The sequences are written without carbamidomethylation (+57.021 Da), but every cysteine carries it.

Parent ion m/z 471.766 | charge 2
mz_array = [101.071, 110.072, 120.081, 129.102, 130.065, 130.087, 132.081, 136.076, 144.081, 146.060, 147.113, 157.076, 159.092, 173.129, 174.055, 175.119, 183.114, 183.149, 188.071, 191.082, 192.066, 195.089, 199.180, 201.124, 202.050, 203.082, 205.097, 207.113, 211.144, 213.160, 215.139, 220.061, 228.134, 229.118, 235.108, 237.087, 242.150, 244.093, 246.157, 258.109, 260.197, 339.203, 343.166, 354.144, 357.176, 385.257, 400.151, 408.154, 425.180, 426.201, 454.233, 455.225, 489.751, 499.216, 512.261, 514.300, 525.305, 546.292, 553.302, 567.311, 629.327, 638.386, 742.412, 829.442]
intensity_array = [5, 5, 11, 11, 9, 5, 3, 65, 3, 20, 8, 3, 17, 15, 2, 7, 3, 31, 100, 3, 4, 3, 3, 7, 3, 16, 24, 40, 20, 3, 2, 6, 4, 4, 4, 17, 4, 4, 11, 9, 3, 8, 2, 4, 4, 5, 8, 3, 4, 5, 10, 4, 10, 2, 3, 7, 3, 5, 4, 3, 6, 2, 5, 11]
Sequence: ISLDEPIR (90%)
PTMs: none; Chemical formula: C41H71N11O14; Calculated monoisotopic mass: 941.5182 Da; Bonds covered: 6 of 7; Protein: RNA cytidine acetyltransferase (KRE33, P53914); Residues: 468-475; Protein's organism: Saccharomyces cerevisiae; Observed mass: 941.517 Da; Residues the ladder does not order: P6-I7
Peaks accounted for: a2 at 173.129, y1 at 175.119, b2-H2O at 183.114, b2 at 201.124, y3 at 385.257, y4 at 514.300, y5 at 629.327, y6 at 742.412, y7 at 829.442

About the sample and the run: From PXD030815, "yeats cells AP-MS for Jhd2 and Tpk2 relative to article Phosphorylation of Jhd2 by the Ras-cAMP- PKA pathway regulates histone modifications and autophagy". Organism: Saccharomyces cerevisiae. Sample conditions: material: affinity-purified protein complexes from cell lysate; medium: YPD rich medium; time: grown to OD600 1.0; extract: anti-FLAG or IgG bead affinity purification, on-bead trypsin digest. The protease used was trypsin. Spectra were acquired by HCD fragmentation; the instrument was Q Exactive HF.